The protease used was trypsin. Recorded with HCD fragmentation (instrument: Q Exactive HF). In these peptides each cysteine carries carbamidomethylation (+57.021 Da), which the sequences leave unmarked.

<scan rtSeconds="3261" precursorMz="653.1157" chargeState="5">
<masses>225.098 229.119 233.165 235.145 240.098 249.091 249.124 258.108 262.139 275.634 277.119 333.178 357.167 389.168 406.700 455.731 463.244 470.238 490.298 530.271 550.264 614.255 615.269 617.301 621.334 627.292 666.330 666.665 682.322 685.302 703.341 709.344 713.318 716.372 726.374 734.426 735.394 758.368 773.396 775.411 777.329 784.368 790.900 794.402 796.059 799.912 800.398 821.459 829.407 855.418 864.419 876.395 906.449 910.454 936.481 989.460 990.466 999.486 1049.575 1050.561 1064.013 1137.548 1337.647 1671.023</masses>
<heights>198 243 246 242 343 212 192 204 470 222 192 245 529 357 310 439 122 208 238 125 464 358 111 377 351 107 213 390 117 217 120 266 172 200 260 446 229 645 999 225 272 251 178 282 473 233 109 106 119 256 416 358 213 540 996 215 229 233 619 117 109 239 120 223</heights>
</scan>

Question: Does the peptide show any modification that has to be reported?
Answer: Yes, oxidation on M1.

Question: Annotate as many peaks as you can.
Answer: [(225.098, "internal-SH"), (249.091, "a2"), (249.124, "internal-FE-CO"), (262.139, "y2"), (277.119, "internal-FE"), (333.178, "y3"), (389.168, "b6²⁺"), (455.731, "y8²⁺"), (470.238, "y4"), (550.264, "b5-CH4SO"), (614.255, "b5"), (617.301, "y5"), (666.330, "y18³⁺"), (666.665, "y18³⁺ isotope"), (709.344, "y19³⁺"), (716.372, "y6"), (758.368, "y20³⁺"), (773.396, "y7"), (777.329, "b6"), (794.402, "y14²⁺"), (796.059, "y21³⁺"), (876.395, "b7"), (906.449, "y16²⁺"), (910.454, "y8"), (989.460, "b8"), (990.466, "y18-NH3²⁺"), (1337.647, "y12")]

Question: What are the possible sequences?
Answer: M[Oxidation]EISHYVLFEGQSHHIAENIHGVFHADK
Assignment confidence: 99%
Other candidates: none

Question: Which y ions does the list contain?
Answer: y2, y3, y4, y5, y6, y7, y8, y12, y14, y16, y18, y19, y20 and y21.

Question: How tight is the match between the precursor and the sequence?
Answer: By calculation the m/z is 653.1165, which means an error of -1.2 ppm.

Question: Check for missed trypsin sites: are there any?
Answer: Missed sites: 0.